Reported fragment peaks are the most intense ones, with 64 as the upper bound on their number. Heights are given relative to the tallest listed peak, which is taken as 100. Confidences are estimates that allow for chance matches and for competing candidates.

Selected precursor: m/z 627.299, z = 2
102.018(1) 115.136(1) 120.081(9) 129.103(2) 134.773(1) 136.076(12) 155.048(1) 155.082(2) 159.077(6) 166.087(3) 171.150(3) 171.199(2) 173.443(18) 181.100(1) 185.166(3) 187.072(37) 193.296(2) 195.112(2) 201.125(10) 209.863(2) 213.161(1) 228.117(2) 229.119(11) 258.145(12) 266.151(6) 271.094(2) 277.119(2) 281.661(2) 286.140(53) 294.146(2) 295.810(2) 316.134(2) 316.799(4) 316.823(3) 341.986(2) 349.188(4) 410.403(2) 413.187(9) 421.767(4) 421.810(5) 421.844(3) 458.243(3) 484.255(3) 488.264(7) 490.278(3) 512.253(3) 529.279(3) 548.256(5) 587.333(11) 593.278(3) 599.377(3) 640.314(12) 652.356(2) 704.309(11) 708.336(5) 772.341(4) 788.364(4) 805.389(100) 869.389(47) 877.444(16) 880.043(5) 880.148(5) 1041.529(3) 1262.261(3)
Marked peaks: 166.087 = y1, 294.146 = y2, 772.341 = y6, 869.389 = y7, 187.072 = b2, 286.140 = b3, 277.119 = y2-NH3, 708.336 = y6-CH4SO, 805.389 = y7-CH4SO, 159.077 = a2, 258.145 = a3, 266.151 = internal-PPA, 316.134 = internal-PAM(ox), 413.187 = internal-PPAM(ox), 704.309 = internal-PPAM(ox)YQ, 120.081 = imm. F, 136.076 = imm. Y
Best hit: GEVVPPAM(ox)YQF
How sure: 99%
Modified residues: oxidation on M8
Monoisotopic mass: 1252.5798 Da
Share of listed intensity explained: 63%
Bond coverage: 6 of 10
Source protein: MICOS complex subunit MIC13 (MICOS13, Q5XKP0)
Position in protein: 45-55
Precursor neutral mass: 1252.583 Da

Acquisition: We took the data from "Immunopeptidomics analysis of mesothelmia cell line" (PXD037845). The specimen is from Homo sapiens. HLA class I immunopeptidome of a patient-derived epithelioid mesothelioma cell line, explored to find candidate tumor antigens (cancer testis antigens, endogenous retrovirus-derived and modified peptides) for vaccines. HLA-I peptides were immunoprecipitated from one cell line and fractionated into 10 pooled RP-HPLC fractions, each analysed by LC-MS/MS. Prep note: protease digestion skipped. Instrument | Orbitrap Fusion.